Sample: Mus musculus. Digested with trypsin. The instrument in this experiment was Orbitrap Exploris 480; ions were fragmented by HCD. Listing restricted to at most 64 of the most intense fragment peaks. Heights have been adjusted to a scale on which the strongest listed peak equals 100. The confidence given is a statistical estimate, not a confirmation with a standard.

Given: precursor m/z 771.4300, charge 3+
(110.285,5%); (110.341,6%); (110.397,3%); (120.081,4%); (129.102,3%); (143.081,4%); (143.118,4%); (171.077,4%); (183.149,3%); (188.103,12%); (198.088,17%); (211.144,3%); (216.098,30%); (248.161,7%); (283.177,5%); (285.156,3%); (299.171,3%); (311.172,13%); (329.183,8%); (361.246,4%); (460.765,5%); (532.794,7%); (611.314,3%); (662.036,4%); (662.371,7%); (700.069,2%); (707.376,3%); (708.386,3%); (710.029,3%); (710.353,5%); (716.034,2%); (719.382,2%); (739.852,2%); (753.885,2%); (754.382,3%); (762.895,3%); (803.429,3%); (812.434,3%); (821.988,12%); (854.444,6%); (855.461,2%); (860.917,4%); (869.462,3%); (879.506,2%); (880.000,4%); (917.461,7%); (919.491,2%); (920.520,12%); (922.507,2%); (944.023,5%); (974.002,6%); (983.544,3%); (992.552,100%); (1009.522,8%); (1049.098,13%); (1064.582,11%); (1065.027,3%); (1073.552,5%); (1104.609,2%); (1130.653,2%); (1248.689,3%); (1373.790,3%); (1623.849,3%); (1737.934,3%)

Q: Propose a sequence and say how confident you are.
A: NTLPEDLRPIVPLFC[Carbamidomethyl]SVLTK (confident)

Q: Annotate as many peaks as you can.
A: 120.081 = imm. F | 129.102 = y1-H2O | 183.149 = internal-LP-CO | 188.103 = a2 | 198.088 = b2-H2O | 211.144 = internal-LP | 216.098 = b2 | 248.161 = y2 | 311.172 = b3-H2O | 329.183 = b3 | 361.246 = y3 | 532.794 = y9++ | 611.314 = internal-PEDLR | 662.036 = y17+++ | 662.371 = y17+++ 13C | 707.376 = y6 | 821.988 = y14++ | 854.444 = y7 | 879.506 = y15++ | 880.000 = y15++ 13C | 944.023 = y16++ | 983.544 = y17-H2O++ | 992.552 = y17++ | 1049.098 = y18++ | 1064.582 = y9 | 1248.689 = b11 | 1373.790 = y12